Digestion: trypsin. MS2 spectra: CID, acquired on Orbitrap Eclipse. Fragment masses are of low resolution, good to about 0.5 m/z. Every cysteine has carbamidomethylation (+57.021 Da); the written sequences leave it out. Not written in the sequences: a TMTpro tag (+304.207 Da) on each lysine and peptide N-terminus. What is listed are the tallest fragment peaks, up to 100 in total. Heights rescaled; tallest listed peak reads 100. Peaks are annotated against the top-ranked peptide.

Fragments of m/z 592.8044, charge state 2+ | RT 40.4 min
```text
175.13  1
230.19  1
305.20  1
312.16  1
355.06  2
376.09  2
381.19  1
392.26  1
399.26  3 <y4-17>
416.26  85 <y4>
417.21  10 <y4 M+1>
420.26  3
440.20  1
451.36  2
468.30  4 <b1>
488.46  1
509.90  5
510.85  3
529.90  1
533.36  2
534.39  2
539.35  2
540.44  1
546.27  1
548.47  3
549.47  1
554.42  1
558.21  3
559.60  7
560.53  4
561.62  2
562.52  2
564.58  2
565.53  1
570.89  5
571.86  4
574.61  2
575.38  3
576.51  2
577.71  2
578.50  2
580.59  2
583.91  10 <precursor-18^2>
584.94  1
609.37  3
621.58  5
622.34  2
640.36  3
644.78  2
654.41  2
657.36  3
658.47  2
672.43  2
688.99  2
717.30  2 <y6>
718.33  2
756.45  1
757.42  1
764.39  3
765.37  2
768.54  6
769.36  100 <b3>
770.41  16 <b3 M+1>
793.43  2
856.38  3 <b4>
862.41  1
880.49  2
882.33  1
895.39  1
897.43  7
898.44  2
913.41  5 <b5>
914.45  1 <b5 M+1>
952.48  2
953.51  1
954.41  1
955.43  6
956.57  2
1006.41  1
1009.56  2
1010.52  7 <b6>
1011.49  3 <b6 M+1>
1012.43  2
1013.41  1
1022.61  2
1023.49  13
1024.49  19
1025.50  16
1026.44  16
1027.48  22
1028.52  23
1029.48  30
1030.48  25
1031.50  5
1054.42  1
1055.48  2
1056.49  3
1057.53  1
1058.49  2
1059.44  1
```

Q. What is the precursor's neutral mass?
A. A neutral mass of 1183.594 Da follows from (m/z − 1.00728) × 2.

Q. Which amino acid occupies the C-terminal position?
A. It is arginine (R).

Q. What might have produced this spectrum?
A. YWDSGPR, strong

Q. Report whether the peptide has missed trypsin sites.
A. Missed cleavages: none.